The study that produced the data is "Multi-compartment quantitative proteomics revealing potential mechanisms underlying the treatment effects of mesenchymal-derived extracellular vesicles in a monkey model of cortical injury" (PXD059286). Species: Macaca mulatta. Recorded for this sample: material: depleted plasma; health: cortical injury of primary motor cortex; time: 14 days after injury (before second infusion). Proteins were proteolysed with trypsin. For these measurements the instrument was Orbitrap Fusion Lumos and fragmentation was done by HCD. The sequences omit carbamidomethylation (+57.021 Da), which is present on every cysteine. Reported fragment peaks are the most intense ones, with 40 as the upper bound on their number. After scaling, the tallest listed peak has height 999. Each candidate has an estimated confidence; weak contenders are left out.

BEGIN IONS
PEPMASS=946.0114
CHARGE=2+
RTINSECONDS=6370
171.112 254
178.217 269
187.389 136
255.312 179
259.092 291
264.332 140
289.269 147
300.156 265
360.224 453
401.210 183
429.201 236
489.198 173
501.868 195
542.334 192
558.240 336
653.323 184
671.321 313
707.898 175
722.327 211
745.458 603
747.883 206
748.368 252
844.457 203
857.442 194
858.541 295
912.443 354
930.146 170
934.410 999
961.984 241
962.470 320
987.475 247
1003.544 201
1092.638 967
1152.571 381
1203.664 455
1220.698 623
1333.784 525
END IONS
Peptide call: GLEEELQFSLGSKINVK
Posterior probability: 0.99
Modifications: none
Explained intensity: 50%
Backbone bonds with an ion: 9 of 16
Measured neutral mass: 1890.008 Da
Explained peaks: 171.11 is b2, 259.09 is internal-EE, 300.16 is b3, 360.22 is y3, 429.20 is b4, 558.24 is b5, 653.32 is b6-H2O, 671.32 is b6, 745.46 is y7, 858.54 is y8, 1092.64 is y10, 1203.66 is y11-NH3, 1220.70 is y11, 1333.78 is y12